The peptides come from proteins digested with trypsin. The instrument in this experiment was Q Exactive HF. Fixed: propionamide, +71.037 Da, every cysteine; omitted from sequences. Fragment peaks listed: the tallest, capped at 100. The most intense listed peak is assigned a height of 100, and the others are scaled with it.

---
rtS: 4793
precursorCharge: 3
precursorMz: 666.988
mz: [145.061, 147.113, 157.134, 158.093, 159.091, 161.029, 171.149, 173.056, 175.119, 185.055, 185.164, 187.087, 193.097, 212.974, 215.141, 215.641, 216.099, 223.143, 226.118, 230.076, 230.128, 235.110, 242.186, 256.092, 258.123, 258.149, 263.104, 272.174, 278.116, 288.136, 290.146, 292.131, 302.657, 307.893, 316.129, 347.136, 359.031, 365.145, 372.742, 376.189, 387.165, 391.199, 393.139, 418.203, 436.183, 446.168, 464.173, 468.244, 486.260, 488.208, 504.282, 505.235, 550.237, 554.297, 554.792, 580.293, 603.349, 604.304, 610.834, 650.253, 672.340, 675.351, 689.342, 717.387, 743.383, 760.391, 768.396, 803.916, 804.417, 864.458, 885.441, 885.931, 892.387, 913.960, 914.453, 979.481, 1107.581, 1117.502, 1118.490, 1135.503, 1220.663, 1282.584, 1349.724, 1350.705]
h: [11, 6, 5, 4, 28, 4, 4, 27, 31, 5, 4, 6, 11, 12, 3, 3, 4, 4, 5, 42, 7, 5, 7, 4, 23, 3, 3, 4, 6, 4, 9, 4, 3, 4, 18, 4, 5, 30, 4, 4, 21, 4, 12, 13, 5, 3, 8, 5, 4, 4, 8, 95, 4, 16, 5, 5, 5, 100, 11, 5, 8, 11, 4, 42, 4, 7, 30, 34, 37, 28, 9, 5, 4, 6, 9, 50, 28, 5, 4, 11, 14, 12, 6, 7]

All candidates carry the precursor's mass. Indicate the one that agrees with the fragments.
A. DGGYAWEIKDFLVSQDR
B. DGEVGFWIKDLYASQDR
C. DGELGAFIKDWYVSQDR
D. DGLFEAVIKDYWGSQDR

A
A count of matched b and y ions gives 26 for A, 6 for B, 8 for C and 6 for D.

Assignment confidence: firm
Ions assigned:
175.119  y1
290.146  y2
418.203  y3
505.235  y4
604.304  y5
302.657  y5^2
717.387  y6
864.458  y7
979.481  y8
1107.581  y9
554.297  y9^2
1220.663  y10
610.834  y10^2
675.351  y11^2
768.396  y12^2
803.916  y13^2
885.441  y14^2
913.960  y15^2
173.056  b2
230.076  b3
393.139  b4
464.173  b5
650.253  b6
892.387  b8
1135.503  b10
1282.584  b11
158.093  y1-17
488.208  y4-17
446.168  b5-18
1117.502  b10-18
1118.490  b10-17
145.061  a2
365.145  a4
436.183  a5
216.099  internal-SQ
230.128  internal-AW-28
242.186  internal-IK
258.123  internal-AW
263.104  internal-DF
278.116  internal-GGY
288.136  internal-WE-28
292.131  internal-GYA
316.129  internal-WE
376.189  internal-DFL
387.165  internal-AWE
391.199  internal-KDF
504.282  internal-IKDF
159.091  immonium W
804.417  y13^2 iso1